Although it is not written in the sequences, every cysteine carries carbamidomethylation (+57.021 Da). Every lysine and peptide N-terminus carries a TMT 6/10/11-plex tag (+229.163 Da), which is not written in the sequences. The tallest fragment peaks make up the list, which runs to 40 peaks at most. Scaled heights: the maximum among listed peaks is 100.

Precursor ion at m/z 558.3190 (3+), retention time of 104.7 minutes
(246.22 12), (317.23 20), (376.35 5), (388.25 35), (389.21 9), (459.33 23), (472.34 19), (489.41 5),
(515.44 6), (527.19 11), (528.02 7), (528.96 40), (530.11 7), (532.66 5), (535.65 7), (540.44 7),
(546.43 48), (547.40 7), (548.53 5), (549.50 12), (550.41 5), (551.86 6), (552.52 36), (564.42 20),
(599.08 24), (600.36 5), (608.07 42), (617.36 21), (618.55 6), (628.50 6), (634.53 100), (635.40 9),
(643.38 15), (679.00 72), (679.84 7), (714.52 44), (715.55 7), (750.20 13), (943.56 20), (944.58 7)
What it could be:
  ATLLGEELASAAAAR, secure, 99%
Modifications: only the fixed ones
Calculated mass: 1671.9358 Da
Precursor mass error: -0.4 ppm
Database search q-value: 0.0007
Protein: Calcium-binding and coiled-coil domain-containing protein 1 (CALCOCO1, Q9P1Z2)
Residues: 359-373
Organism: Homo sapiens
Peak assignments:
246.22,y2 +AR
317.23,y3 +A
388.25,y4 +A
459.33,y5 +A
546.43,y6 +S
617.36,y7 +A
515.44,b3 +ATL
628.50,b4 +L
943.56,b7 +GEE
472.34,b7²⁺
528.96,b8²⁺ +L
564.42,b9²⁺ +A
608.07,b10²⁺ +S
643.38,b11²⁺ +A
679.00,b12²⁺ +A
714.52,b13²⁺ +A
750.20,b14²⁺ +A
600.36,y7-NH3
599.08,b10-H2O²⁺
634.53,b11-H2O²⁺
552.52,precursor-H2O³⁺
389.21,y4 13C
547.40,y6 13C
618.55,y7 13C
944.58,b7 13C

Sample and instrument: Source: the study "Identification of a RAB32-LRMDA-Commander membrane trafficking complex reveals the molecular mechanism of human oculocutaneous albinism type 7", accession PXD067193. The specimen is from Homo sapiens. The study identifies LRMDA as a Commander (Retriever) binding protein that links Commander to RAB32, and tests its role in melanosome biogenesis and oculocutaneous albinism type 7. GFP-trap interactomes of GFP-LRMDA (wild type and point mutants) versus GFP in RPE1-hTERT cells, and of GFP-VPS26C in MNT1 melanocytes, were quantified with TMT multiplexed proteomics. Conditions of this sample: material: GFP-trap pulldown from cultured cells; treatment: GFP-trap pull-down; method: TMT 10plex, high-pH fractionated, SPS-MS3, Proteome Discoverer result file. The peptides come from proteins digested with trypsin. Peptide fragmentation: CID. Expect fragment mass errors of up to 0.5 m/z.